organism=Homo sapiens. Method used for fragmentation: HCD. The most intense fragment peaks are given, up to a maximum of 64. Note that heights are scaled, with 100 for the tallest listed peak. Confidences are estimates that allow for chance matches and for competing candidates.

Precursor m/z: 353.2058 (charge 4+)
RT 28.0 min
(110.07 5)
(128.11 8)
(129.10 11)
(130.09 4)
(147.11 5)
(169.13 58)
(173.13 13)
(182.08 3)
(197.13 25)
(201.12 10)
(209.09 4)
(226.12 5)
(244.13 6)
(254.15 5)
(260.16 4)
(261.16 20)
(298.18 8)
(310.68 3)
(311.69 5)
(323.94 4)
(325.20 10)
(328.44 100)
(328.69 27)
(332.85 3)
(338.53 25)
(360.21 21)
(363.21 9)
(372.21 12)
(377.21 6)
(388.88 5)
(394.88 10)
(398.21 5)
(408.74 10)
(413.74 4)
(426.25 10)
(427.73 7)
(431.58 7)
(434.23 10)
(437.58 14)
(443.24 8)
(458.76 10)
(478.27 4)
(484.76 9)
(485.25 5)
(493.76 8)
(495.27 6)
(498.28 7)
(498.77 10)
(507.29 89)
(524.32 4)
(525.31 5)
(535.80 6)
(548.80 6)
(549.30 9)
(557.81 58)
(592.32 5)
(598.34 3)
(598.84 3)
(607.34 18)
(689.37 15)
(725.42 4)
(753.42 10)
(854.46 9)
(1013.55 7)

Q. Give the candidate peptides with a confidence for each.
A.
#1 VPVTPARPPPHNK | high

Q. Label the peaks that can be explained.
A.
328.44,y12++++
507.29,y9++
169.13,a2+
557.81,y10++
328.69,y12++++ 13C
338.53,y9+++
197.13,b2+
261.16,y2+
607.34,y11++
689.37,y6+
437.58,y12+++
173.13,internal VT-CO
372.21,y10+++
129.10,y1-H2O+
426.25,internal TPAR
498.77,y9-NH3++
458.76,y8++
201.12,internal VT
325.20,internal PAR
549.30,y10-NH3++
298.18,internal PVT
244.13,y2-NH3+
495.27,y4+
548.80,y10-H2O++
147.11,y1+
398.21,y3+
110.07,imm H
592.32,y5+
130.09,y1-NH3+
598.34,y11-H2O++